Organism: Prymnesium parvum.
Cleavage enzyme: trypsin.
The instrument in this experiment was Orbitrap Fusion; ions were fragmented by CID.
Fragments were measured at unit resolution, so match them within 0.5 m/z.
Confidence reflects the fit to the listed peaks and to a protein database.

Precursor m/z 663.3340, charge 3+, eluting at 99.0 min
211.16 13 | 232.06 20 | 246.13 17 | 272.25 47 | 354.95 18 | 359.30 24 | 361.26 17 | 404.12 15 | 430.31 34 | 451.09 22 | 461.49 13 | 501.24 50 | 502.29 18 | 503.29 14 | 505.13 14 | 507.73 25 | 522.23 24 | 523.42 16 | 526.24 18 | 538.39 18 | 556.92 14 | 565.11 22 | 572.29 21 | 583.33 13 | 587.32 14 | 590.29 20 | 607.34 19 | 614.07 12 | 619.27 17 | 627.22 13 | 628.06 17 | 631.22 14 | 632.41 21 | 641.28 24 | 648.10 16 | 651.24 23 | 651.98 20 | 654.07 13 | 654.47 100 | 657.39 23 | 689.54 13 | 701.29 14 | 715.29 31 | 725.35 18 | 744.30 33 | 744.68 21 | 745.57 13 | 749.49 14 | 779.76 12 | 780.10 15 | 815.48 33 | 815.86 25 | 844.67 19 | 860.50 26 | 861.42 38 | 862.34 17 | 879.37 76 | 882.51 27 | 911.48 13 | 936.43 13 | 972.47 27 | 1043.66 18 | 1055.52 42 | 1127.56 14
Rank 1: VPVLETASGC[+57.0215]IC[+57.0215]EAAAIAR, 0.90
Chemical formula: C83H142N24O28S2 | Mass error: -3.3 ppm | Explained intensity: 27% | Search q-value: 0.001 | Source protein: Elongation factor 1-gamma (AB1Y20_011907, A0AB34IKR5) | Species: Prymnesium parvum | Measured neutral mass: 1986.980 Da
Annotated peaks:
211.16 13 = none | 232.06 20 = none | 246.13 17 = y(2) | 272.25 47 = none | 354.95 18 = none | 359.30 24 = y(3) | 361.26 17 = none | 404.12 15 = none | 430.31 34 = y(4) | 451.09 22 = none | 461.49 13 = none | 501.24 50 = y(5) | 502.29 18 = y(5) 13C | 503.29 14 = none | 505.13 14 = none | 507.73 25 = b(10)^2 | 522.23 24 = none | 523.42 16 = none | 526.24 18 = none | 538.39 18 = b(5) | 556.92 14 = none | 565.11 22 = none | 572.29 21 = y(6) | 583.33 13 = none | 587.32 14 = none | 590.29 20 = none | 607.34 19 = none | 614.07 12 = none | 619.27 17 = none | 627.22 13 = none | 628.06 17 = none | 631.22 14 = none | 632.41 21 = none | 641.28 24 = none | 648.10 16 = none | 651.24 23 = none | 651.98 20 = none | 654.07 13 = none | 654.47 100 = none | 657.39 23 = precursor-H2O^3 | 689.54 13 = none | 701.29 14 = y(7) | 715.29 31 = none | 725.35 18 = none | 744.30 33 = b(14)^2 | 744.68 21 = none | 745.57 13 = none | 749.49 14 = none | 779.76 12 = none | 780.10 15 = b(15)^2 | 815.48 33 = b(16)^2 | 815.86 25 = none | 844.67 19 = none | 860.50 26 = none | 861.42 38 = y(8) | 862.34 17 = y(8) 13C | 879.37 76 = none | 882.51 27 = none | 911.48 13 = none | 936.43 13 = none | 972.47 27 = none | 1043.66 18 = none | 1055.52 42 = none | 1127.56 14 = b(11)